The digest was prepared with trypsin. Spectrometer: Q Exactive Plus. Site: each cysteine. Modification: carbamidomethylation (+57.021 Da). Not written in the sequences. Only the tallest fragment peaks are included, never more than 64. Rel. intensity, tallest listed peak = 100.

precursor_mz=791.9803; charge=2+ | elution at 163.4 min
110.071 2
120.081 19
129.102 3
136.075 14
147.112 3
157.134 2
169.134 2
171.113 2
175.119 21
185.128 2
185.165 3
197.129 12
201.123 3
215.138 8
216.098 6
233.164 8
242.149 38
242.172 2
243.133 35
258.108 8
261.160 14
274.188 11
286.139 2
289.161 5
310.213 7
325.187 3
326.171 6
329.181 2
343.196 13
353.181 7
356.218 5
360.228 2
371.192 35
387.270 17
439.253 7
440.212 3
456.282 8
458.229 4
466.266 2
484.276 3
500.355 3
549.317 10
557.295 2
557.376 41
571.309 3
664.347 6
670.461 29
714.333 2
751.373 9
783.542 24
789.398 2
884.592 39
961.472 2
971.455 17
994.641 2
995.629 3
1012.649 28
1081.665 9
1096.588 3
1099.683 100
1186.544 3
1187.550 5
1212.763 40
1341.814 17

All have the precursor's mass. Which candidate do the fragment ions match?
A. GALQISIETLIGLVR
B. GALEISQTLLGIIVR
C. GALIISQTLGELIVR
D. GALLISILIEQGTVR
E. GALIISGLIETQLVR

Select B (GALEISQTLLGIIVR). A count of matched b and y ions gives 7 for A, 16 for B, 6 for C, 4 for D and 5 for E.

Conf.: 0.99
Annotated peaks:
1099.683: y10
557.376: y5
1212.763: y11
884.592: y8
242.149: b3
371.192: b4
243.133: internal-LE
670.461: y6
1012.649: y9
783.542: y7
175.119: y1
387.270: y3
1341.814: y12
343.196: a4
197.129: internal-TL-H2O
274.188: y2
1081.665: y10-H2O
215.138: internal-TL
456.282: a5
353.181: b4-H2O
216.098: internal-SQ
356.218: internal-LEI
484.276: b5
995.629: y9-NH3
201.123: internal-IS
500.355: y4
571.309: b6
329.181: internal-ISQ
466.266: b5-H2O
157.134: internal-AL-CO
171.113: internal-LG
994.641: y9-H2O
185.128: internal-AL